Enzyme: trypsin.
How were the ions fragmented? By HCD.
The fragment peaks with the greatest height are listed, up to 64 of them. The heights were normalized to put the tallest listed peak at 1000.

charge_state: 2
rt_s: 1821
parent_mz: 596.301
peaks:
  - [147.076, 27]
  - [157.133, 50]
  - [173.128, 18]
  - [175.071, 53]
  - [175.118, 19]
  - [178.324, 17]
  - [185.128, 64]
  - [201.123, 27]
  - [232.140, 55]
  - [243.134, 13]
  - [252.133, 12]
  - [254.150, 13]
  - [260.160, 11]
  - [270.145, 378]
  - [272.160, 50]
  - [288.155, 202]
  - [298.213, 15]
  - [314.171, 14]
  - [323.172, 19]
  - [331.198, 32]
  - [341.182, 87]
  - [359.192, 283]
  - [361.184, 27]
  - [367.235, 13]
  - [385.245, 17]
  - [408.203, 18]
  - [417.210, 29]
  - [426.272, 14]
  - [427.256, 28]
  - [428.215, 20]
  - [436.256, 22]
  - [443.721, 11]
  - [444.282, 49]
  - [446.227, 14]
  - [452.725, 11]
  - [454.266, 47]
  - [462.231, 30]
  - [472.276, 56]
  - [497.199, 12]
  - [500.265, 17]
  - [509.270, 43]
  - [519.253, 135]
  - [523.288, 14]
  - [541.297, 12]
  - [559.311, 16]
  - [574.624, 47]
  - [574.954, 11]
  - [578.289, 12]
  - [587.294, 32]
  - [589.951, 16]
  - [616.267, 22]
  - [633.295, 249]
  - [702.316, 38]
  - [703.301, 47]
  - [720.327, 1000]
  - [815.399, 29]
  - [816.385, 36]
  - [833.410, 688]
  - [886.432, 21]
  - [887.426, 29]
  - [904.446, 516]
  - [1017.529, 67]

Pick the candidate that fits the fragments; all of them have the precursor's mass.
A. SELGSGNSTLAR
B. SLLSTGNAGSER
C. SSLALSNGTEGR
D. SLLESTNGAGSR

C

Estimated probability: 99%
Fragment ions: 147.08 [a2], 157.13 [internal LA-CO], 173.13 [internal SL-CO], 175.07 [b2], 175.12 [y1], 185.13 [internal LA], 201.12 [internal SL], 232.14 [y2], 254.15 [internal SLA-H2O], 260.16 [a3], 270.15 [b3-H2O], 272.16 [internal SLA], 288.16 [b3], 298.21 [internal LAL], 331.20 [a4], 341.18 [b4-H2O], 359.19 [b4], 361.18 [y3], 385.25 [internal SLAL], 408.20 [y8-H2O++], 417.21 [y8++], 443.72 [y9-H2O++], 444.28 [a5], 452.73 [y9++], 454.27 [b5-H2O], 462.23 [y4], 472.28 [b5], 500.27 [y10-H2O++], 509.27 [y10++], 519.25 [y5], 541.30 [b6-H2O], 559.31 [b6], 587.29 [p-H2O++], 616.27 [y6-NH3], 633.30 [y6], 702.32 [y7-H2O], 703.30 [y7-NH3], 720.33 [y7], 815.40 [y8-H2O], 816.39 [y8-NH3], 833.41 [y8], 886.43 [y9-H2O], 887.43 [y9-NH3], 904.45 [y9], 1017.53 [y10]